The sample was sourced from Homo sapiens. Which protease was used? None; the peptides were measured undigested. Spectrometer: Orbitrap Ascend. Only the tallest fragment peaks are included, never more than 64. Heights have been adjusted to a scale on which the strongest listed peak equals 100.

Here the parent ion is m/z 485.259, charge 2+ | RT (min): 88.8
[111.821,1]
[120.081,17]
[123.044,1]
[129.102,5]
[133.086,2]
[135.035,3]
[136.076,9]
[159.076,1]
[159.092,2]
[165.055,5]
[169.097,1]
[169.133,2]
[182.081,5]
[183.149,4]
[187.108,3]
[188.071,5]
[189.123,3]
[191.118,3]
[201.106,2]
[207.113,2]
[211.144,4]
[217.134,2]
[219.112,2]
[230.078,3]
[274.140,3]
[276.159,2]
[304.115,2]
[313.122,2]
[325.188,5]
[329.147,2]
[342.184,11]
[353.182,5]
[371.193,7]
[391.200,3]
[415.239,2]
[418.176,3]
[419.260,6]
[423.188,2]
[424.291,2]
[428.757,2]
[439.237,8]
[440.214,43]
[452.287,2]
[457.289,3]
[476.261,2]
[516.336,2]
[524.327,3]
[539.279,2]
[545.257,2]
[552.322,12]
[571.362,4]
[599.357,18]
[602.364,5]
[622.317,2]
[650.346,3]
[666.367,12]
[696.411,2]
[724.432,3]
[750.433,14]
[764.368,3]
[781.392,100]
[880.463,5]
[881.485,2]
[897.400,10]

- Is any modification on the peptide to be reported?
  Modifications to report: none.

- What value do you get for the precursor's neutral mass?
  Neutral mass: 968.503 Da; formula: (m/z − 1.00728) × 2.

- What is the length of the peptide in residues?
  A total of 9 residues.

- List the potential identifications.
  MPLPLNDVA (near certain)

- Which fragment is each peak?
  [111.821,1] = ?
[120.081,17] = ?
[123.044,1] = ?
[129.102,5] = ?
[133.086,2] = ?
[135.035,3] = ?
[136.076,9] = ?
[159.076,1] = ?
[159.092,2] = ?
[165.055,5] = ?
[169.097,1] = ?
[169.133,2] = ?
[182.081,5] = ?
[183.149,4] = ?
[187.108,3] = ?
[188.071,5] = ?
[189.123,3] = y2
[191.118,3] = ?
[201.106,2] = a2
[207.113,2] = ?
[211.144,4] = ?
[217.134,2] = ?
[219.112,2] = ?
[230.078,3] = ?
[274.140,3] = ?
[276.159,2] = ?
[304.115,2] = ?
[313.122,2] = ?
[325.188,5] = int PLN
[329.147,2] = int NDV
[342.184,11] = b3
[353.182,5] = ?
[371.193,7] = ?
[391.200,3] = ?
[415.239,2] = ?
[418.176,3] = ?
[419.260,6] = ?
[423.188,2] = ?
[424.291,2] = ?
[428.757,2] = ?
[439.237,8] = b4
[440.214,43] = int PLND
[452.287,2] = ?
[457.289,3] = ?
[476.261,2] = ?
[516.336,2] = ?
[524.327,3] = a5
[539.279,2] = int PLNDV
[545.257,2] = ?
[552.322,12] = b5
[571.362,4] = ?
[599.357,18] = ?
[602.364,5] = ?
[622.317,2] = ?
[650.346,3] = ?
[666.367,12] = b6
[696.411,2] = ?
[724.432,3] = ?
[750.433,14] = ?
[764.368,3] = b7-NH3
[781.392,100] = b7
[880.463,5] = b8
[881.485,2] = ?
[897.400,10] = ?

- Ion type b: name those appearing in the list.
  b3, b4, b5, b6, b7 and b8.

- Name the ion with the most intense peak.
  m/z 781.392 corresponds to b7, i.e. the first 7 residues (MPLPLND), charge 1+.